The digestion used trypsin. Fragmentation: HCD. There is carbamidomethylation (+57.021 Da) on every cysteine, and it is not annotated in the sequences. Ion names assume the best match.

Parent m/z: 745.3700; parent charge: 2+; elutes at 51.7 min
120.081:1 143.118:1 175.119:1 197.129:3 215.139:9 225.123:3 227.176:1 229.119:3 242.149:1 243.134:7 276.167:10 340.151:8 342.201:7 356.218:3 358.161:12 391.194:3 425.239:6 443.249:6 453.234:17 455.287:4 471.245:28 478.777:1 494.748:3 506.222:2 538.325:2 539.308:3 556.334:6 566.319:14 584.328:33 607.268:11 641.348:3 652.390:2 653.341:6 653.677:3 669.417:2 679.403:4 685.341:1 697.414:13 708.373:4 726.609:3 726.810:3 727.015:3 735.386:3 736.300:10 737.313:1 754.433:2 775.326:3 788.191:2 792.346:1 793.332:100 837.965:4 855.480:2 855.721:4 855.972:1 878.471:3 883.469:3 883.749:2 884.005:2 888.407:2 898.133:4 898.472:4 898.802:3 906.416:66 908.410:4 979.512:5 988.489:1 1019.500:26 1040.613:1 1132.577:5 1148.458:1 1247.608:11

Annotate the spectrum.
793.332 [y7] | 906.416 [y8] | 584.328 [b5] | 471.245 [b4] | 1019.500 [y9] | 453.234 [b4-H2O] | 566.319 [b5-H2O] | 697.414 [b6] | 358.161 [b3] | 607.268 [y5] | 1247.608 [y11] | 276.167 [y2] | 215.139 [a2] | 340.151 [b3-H2O] | 342.201 [internal IDL] | 243.134 [b2] | 443.249 [a4] | 556.334 [a5] | 1132.577 [y10] | 455.287 [internal IDLL] | 679.403 [b6-H2O] | 225.123 [b2-H2O] | 775.326 [y7-H2O] | 229.119 [internal ID] | 883.469 [b8] | 391.194 [y3] | 506.222 [y4] | 754.433 [b7] | 888.407 [y8-H2O] | 669.417 [a6] | 855.480 [a8] | 227.176 [internal LL] | 175.119 [y1]

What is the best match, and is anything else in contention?
EIDLLLGQ[Deamidated]TDDTR (confident)